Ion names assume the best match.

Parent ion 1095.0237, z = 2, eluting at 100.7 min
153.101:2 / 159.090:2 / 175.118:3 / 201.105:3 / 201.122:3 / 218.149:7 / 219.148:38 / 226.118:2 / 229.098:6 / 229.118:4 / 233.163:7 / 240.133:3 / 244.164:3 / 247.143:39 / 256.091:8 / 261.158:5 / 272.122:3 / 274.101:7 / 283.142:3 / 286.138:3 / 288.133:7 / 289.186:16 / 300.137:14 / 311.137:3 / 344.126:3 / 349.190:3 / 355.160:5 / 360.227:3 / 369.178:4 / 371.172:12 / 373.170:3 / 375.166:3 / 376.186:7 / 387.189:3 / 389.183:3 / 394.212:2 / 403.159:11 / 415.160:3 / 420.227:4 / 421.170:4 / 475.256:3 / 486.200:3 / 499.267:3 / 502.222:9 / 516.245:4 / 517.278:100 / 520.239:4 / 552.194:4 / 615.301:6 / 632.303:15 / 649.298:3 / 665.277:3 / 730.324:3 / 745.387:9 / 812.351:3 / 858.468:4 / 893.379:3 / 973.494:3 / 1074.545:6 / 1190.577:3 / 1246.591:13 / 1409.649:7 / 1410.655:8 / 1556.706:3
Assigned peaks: 201.105 [internal-PM-CO], 201.122 [y2-NH3], 218.149 [y2], 219.148 [a2], 229.098 [internal-PM], 229.118 [internal-ID], 233.163 [internal-FI-CO], 247.143 [b2], 256.091 [internal-DGT-H2O], 261.158 [internal-FI], 274.101 [internal-DGT], 283.142 [internal-FY-CO], 286.138 [internal-IDG], 289.186 [y3], 300.137 [internal-PMA], 311.137 [internal-FY], 344.126 [internal-DPM], 360.227 [b3], 371.172 [internal-PMAA], 376.186 [internal-FID], 415.160 [internal-DPMA], 420.227 [y4], 421.170 [internal-DGTF], 475.256 [b4], 517.278 [y5], 632.303 [y6], 745.387 [y7], 858.468 [y8], 973.494 [y9], 1074.545 [y10], 1246.591 [y12], 1409.649 [y13], 1410.655 [y13 iso1]
Call: VFIDGTFYGDTDILDPMAAK (prob. 0.99)
Calculated mass: 2188.0398 Da
Precursor error: -3.2 ppm
Matched intensity: 76%
Backbone bonds with an ion: 14 of 19
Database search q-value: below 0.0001
Protein match: Glutaredoxin (grxD, A0A0K2GHQ0)
Position in protein: 75-94
Observed mass: 2188.033 Da
Stretches of unproven order: V1-F2, G5-F7, G9-D10, A19-K20

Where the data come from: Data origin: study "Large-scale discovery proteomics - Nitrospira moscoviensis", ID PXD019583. Taxon: Nitrospira moscoviensis. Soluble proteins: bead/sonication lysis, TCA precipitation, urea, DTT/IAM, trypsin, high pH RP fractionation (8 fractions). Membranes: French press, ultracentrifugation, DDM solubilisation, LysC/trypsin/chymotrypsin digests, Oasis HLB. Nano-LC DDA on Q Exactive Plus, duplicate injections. Experimental condition: run type: fraction series; strain: M-1; genome: NZ_CP011801.1; material: cells; medium: NOB mineral salts medium with nitrite; setting: membrane bioreactor, steady state; extract: soluble protein fraction, high pH reversed-phase fractionated; fraction: high pH fraction 6. The proteins had been digested by trypsin.